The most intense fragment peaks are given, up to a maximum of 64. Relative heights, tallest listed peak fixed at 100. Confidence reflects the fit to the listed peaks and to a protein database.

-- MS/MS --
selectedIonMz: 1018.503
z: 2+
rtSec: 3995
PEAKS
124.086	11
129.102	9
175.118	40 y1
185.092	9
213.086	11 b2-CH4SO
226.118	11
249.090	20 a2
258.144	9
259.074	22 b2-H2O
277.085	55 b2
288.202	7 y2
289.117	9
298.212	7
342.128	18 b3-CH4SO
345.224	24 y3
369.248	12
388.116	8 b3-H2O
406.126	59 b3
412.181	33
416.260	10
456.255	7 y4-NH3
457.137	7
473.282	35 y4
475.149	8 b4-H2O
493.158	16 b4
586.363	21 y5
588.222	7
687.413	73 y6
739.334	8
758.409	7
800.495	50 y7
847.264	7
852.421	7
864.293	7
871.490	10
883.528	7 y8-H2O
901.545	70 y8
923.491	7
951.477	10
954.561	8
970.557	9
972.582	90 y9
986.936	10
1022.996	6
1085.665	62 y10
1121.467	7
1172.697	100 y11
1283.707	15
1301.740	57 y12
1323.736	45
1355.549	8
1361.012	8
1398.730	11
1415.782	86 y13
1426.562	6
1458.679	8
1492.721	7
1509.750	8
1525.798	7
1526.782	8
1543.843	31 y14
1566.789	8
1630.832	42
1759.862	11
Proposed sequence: M[+15.9949]EESQNESLATLTIQGIR (0.99)
Mods: oxidation on M1
Calculated mass: 2034.9892 Da
Matched intensity: 70%
Backbone bonds with an ion: 16 of 17
Source protein: B-cell antigen receptor complex-associated protein beta chain (CD79B, P40259)
Position in protein: 96-113
Taxon: Homo sapiens

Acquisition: Organism of origin: Homo sapiens. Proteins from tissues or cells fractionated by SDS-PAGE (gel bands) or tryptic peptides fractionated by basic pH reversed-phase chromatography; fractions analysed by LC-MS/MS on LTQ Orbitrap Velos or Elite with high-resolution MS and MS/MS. Experimental condition: clinical group: histologically normal; time: adult; material: B cells; extract: basic reversed-phase peptide fractionation; method: basic reversed-phase fractionation, LTQ Orbitrap Elite; fraction: 11. Enzyme: trypsin. Fragmentation by HCD.